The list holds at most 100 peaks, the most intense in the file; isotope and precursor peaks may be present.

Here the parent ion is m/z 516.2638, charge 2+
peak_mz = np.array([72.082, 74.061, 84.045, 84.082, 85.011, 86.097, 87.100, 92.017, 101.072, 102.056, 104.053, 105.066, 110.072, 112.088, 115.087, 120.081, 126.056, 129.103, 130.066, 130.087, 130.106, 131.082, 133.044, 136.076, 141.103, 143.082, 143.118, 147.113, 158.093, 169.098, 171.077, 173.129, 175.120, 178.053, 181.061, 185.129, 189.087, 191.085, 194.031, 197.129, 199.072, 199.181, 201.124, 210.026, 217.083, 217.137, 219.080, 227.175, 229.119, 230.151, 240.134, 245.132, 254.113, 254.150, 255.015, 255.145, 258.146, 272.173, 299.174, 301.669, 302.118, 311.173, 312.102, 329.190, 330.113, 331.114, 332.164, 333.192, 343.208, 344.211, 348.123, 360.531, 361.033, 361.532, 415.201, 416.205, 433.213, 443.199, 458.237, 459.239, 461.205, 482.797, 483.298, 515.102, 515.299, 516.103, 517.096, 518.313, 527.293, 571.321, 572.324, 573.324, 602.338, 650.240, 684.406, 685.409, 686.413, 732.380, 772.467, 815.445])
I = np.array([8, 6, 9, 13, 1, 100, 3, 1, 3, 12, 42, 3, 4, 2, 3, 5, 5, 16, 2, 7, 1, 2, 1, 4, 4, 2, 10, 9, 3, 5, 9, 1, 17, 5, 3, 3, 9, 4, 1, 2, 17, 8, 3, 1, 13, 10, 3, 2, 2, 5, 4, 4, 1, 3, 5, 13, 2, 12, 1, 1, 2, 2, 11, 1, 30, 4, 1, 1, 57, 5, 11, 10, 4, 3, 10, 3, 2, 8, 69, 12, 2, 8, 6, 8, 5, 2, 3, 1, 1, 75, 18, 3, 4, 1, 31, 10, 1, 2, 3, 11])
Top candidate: ESMLIDAPR - 0.99
Monoisotopic mass: 1030.5117 Da
Share of listed intensity explained: 72%
Backbone bonds with an ion: 7 of 8
Protein's organism: Homo sapiens
Order taken from the database: E1-S2
Annotation:
imm. E-H2O	84.045
imm. L/I	86.097
imm. L/I isotope	87.100
a1	102.056
imm. M	104.053
imm. R-NH3	112.088
int(AP-CO)	141.103
y1-NH3	158.093
int(AP)	169.098
y1	175.120
a2	189.087
int(SM-CO)	191.085
b2-H2O	199.072
int(LI-CO)	199.181
int(ID-CO)	201.124
b2	217.083
int(ML-CO)	217.137
int(SM)	219.080
int(LI)	227.175
int(ID)	229.119
int(ML)	245.132
y2-NH3	255.145
y2	272.173
b3-H2O	330.113
b3-H2O isotope	331.114
int(SML)	332.164
y3	343.208
y3 isotope	344.211
b3	348.123
a4	433.213
b4-H2O	443.199
y4	458.237
y4 isotope	459.239
b4	461.205
y5	571.321
y5 isotope	572.324
y5 2nd isotope	573.324
y6	684.406
y6 isotope	685.409
y6 2nd isotope	686.413
y7	815.445

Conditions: The analysed material came from Homo sapiens. Sample conditions: treatment: SP1 motif DNA; method: label-free; reduction/alkylation: DTT and iodoacetamide. Enzymatic digestion was performed using trypsin. Peptides were fragmented with HCD.